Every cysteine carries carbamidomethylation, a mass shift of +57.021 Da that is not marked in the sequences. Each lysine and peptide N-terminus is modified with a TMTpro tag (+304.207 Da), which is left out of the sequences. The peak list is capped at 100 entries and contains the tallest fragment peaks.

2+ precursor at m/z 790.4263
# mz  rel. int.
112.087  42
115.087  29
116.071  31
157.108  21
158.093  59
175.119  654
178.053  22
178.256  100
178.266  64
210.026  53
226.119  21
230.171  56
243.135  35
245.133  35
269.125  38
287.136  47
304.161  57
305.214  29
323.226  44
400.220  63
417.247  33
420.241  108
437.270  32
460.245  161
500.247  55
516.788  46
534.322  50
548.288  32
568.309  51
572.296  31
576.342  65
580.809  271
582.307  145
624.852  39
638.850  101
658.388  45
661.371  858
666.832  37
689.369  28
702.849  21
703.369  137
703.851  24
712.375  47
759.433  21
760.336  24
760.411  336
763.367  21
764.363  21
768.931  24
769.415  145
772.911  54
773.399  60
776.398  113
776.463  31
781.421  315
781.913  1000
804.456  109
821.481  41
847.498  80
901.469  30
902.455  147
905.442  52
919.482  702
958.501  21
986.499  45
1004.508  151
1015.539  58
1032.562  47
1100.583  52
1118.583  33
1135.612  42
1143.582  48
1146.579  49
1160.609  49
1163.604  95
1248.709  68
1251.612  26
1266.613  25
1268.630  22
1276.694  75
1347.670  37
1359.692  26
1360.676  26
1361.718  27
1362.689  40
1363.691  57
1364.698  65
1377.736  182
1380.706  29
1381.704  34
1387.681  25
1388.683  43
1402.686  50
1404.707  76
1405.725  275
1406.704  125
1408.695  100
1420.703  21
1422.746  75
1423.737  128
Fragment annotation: y1 = 175.119, y2 = 304.161, y3 = 417.247, y4 = 548.288, y5 = 661.371, y6 = 776.398, y7 = 905.442, y8 = 1004.508, y9 = 1160.609, y9++ = 580.809, b1 = 420.241, b2 = 576.342, b4 = 804.456, b5 = 919.482, b5++ = 460.245, b6 = 1032.562, b6++ = 516.788, b7 = 1163.604, b7++ = 582.307, b8 = 1276.694, b8++ = 638.850, b9 = 1405.725, b9++ = 703.369, y1-H2O = 157.108, y1-NH3 = 158.093, y2-NH3 = 287.136, y3-NH3 = 400.220, y8-H2O = 986.499, y9-NH3 = 1143.582, y9-NH3++ = 572.296, b3-NH3 = 658.388, b5-H2O = 901.469, b5-NH3 = 902.455, b6-NH3 = 1015.539, b7-NH3 = 1146.579, a4 = 776.463, a7 = 1135.612, a9 = 1377.736, p-H2O++ = 781.421, p-NH3++ = 781.913, int(LE) = 243.135, int(LM) = 245.133, int(RVED) = 500.247, imm(R-NH3) = 112.087, whole tag = 305.214
First choice: DRVEDLMLER, 0.99
Chemical formula: C60[13C]7H115N17[15N]2O22S
Theoretical neutral mass: 1578.8360 Da
Intensity explained: 70%
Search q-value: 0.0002
Protein: Laminin subunit beta-1 (Lamb1, P02469)
Location: 1354-1363
Species: Mus musculus
Stretches of unproven order: none

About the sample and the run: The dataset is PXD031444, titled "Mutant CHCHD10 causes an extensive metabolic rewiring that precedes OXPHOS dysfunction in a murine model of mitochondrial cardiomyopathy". Organism(s): Mus musculus. The sample: material: heart. Peptides were generated by digestion with trypsin. Fragment spectra were generated by HCD and measured on Orbitrap Fusion Lumos.